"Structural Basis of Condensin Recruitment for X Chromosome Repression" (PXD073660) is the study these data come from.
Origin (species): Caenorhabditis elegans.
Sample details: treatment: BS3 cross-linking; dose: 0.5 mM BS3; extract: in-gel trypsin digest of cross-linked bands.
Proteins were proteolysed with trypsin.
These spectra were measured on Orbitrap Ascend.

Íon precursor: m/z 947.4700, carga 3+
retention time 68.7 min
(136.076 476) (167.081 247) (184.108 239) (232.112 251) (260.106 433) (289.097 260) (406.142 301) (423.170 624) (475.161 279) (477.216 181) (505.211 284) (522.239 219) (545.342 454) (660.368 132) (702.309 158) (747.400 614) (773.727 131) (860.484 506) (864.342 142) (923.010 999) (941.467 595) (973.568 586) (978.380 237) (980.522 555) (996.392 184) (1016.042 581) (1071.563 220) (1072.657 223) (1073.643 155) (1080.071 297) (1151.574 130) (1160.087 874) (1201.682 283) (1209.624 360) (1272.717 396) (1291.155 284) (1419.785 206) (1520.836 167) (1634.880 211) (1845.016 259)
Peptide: QMYVC(+57.02)QADPINTFAEVLISDLREK (prob. 0.99)
Theoretical neutral mass: 2839.3885 Da
Precursor error: -0.1 ppm
From protein: Condensin complex subunit capg-1 (capg-1, G5EFJ4)
Location: 444-467
Organism: Caenorhabditis elegans
Measured neutral mass: 2839.388 Da
Annotation:
| m/z | ion |
|---|---|
| 545.34 | y4 |
| 660.37 | y5 |
| 747.40 | y6 |
| 860.48 | y7 |
| 973.57 | y8 |
| 1201.68 | y10 |
| 1272.72 | y11 |
| 1419.79 | y12 |
| 1520.84 | y13 |
| 1634.88 | y14 |
| 1845.02 | y16 |
| 923.01 | y16^2 |
| 980.52 | y17^2 |
| 1016.04 | y18^2 |
| 1080.07 | y19^2 |
| 1160.09 | y20^2 |
| 1209.62 | y21^2 |
| 1291.16 | y22^2 |
| 260.11 | b2 |
| 423.17 | b3 |
| 522.24 | b4 |
| 996.39 | b8 |
| 1071.56 | y19-NH3^2 |
| 1151.57 | y20-NH3^2 |
| 406.14 | b3-NH3 |
| 505.21 | b4-NH3 |
| 864.34 | b7-NH3 |
| 978.38 | b8-H2O |
| 232.11 | a2 |
| 941.47 | p-H2O^3 |
| 289.10 | internal C(+57.02)Q |
| 475.16 | internal C(+57.02)QAD |
| 136.08 | Y immonium |